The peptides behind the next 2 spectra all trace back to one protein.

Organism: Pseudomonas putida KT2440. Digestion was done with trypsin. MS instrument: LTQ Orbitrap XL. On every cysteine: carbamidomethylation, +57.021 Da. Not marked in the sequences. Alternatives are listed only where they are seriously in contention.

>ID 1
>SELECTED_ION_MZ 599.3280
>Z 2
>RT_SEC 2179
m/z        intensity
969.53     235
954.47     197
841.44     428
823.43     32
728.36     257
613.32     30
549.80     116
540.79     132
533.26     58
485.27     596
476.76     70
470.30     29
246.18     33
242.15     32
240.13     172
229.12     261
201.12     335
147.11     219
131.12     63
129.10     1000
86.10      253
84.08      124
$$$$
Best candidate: VEKLDEHTVK
Estimated confidence: secure, 99%
Matched peaks:
- 129.10: y(1)-H2O
- 485.27: y(8)++
- 841.44: y(7)
- 201.12: a(2)
- 229.12: b(2)
- 728.36: y(6)
- 86.10: imm(L/I)
- 969.53: y(8)
- 147.11: y(1)
- 540.79: y(9)-H2O++
- 84.08: imm(K-NH3)
- 549.80: y(9)++
- 476.76: y(8)-NH3++
- 246.18: y(2)
- 823.43: y(7)-H2O
- 613.32: y(5)
- 470.30: b(4)

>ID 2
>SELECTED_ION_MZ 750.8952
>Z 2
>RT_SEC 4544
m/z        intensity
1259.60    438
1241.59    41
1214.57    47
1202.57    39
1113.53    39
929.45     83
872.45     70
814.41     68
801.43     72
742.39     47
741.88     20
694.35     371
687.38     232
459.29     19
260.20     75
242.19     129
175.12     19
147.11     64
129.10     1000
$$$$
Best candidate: IKGSNEANPMAQLK
Estimated confidence: secure, 99%
Matched peaks:
- 129.10: y(1)-H2O
- 1259.60: y(12)
- 694.35: y(13)++
- 687.38: y(6)
- 242.19: b(2)
- 260.20: y(2)
- 801.43: y(7)
- 872.45: y(8)
- 814.41: b(8)
- 147.11: y(1)
- 742.39: p-NH3++
- 1241.59: b(12)
- 1113.53: b(11)
- 1202.57: y(11)
- 741.88: p-H2O++
- 459.29: y(4)

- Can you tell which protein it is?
  Dipeptide ABC transporter-periplasmic binding protein (dppA-III, Q88PG5).

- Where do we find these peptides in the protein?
  VEKLDEHTVK (152-161), IKGSNEANPMAQLK (301-314).

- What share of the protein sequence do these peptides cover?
  4% coverage, from 24 of 541 residues.